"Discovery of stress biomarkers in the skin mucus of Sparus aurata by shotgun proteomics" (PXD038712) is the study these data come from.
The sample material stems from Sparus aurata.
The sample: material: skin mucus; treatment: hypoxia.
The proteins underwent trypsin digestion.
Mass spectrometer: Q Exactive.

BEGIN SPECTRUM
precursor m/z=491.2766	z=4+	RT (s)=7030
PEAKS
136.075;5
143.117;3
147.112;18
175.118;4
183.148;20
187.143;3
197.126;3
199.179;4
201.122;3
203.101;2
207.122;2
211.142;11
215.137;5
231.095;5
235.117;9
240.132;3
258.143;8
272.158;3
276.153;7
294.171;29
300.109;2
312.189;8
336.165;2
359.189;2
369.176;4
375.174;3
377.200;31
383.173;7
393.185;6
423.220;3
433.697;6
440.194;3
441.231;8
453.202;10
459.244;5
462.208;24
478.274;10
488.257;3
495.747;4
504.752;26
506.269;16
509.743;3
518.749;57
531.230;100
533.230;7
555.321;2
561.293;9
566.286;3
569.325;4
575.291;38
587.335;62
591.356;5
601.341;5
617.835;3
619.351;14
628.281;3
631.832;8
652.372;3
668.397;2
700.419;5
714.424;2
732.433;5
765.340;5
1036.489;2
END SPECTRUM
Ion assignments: 147.112 (y1) | 276.153 (y2) | 377.200 (y3) | 587.335 (y5) | 294.171 (y5 2+) | 700.419 (y6) | 531.230 (b4) | 628.281 (b5) | 765.340 (b6) | 383.173 (b6 2+) | 433.697 (b7 2+) | 462.208 (b8 2+) | 1036.489 (b9) | 518.749 (b9 2+) | 575.291 (b10 2+) | 631.832 (b11 2+) | 258.143 (y2-H2O) | 359.189 (y3-H2O) | 569.325 (y5-H2O) | 300.109 (b2-NH3) | 453.202 (b8-H2O 2+) | 509.743 (b9-H2O 2+) | 566.286 (b10-H2O 2+) | 183.148 (int LP-CO) | 187.143 (int IT-CO) | 197.126 (int IT-H2O) | 203.101 (int TE-CO) | 207.122 (int PH-CO) | 211.142 (int LP) | 215.137 (int IT) | 231.095 (int TE) | 235.117 (int PH) | 272.158 (int TGL) | 312.189 (int PIT) | 336.165 (int PHT) | 393.185 (int PHTG) | 441.231 (int PITE) | 506.269 (int PHTGL) | 619.351 (int PHTGLL)
Best match: C(cam)RVDPHTGLLLLPITEK
Probability correct: 0.99
Modified residues: carbamidomethylation on C1; Matched intensity: 81%; Backbone bonds with an ion: 12 of 16; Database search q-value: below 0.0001; Protein match: Desmoplakin b (LOC115591463, A0A671W225); Location: 1677-1693; Observed mass: 1961.077 Da; Order not shown by the fragments: C1-D4, P13-I14